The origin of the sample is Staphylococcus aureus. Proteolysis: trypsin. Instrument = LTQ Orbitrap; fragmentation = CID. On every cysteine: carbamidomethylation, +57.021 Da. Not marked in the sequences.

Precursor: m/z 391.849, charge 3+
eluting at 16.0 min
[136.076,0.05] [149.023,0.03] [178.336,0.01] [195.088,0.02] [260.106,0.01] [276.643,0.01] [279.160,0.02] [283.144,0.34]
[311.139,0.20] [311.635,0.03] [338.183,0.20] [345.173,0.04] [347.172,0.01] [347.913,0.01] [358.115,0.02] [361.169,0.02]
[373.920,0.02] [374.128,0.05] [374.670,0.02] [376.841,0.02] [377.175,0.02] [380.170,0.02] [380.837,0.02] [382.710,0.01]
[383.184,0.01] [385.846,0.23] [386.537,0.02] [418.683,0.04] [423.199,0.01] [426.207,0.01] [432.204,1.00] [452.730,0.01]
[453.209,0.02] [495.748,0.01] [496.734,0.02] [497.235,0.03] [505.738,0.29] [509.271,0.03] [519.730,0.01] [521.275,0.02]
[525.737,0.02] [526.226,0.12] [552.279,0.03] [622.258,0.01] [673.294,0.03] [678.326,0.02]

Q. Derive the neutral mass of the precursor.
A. 1172.525 Da, found by subtracting 1.00728 from the m/z and multiplying the difference by 3.

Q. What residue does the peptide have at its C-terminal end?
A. Arginine [R].

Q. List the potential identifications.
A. YFSSHVDYR
ID confidence: 99%

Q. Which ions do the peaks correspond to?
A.
136.076 imm. Y
276.643 y4++
283.144 a2
311.139 b2
311.635 b5++
338.183 y2
345.173 y5++
361.169 b6++
385.846 precursor-H2O+++
418.683 b7++
423.199 y7-H2O++
432.204 y7++
453.209 y3
496.734 y8-H2O++
497.235 y8-H2O++ iso1
505.738 y8++
552.279 y4
622.258 b5

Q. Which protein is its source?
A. GNAT family N-acetyltransferase (GJH15_06730, A0A6A8FE35), residues 219 to 227; it is shared, with other genes numbering 12.

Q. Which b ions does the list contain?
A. b2, b5, b6 and b7.

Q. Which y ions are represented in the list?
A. y2, y3, y4, y5, y7 and y8.